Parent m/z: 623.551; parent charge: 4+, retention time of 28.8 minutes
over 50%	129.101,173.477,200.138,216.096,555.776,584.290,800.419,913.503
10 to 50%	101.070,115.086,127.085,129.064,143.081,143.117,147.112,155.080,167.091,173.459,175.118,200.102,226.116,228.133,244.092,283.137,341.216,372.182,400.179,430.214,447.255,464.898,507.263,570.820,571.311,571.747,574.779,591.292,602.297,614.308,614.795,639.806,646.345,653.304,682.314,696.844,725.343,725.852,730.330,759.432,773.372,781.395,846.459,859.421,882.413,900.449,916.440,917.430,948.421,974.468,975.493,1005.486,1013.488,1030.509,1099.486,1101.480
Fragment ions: none made
Sequence: no peptide assigned

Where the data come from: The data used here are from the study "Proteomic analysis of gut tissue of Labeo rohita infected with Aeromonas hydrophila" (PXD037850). The origin of the sample is Labeo rohita. Sample conditions: material: intestine tissue; treatment: vehicle (PBS injection); time: 48 hours post infection. Enzyme: trypsin. Instrument = Orbitrap Fusion; fragmentation = HCD.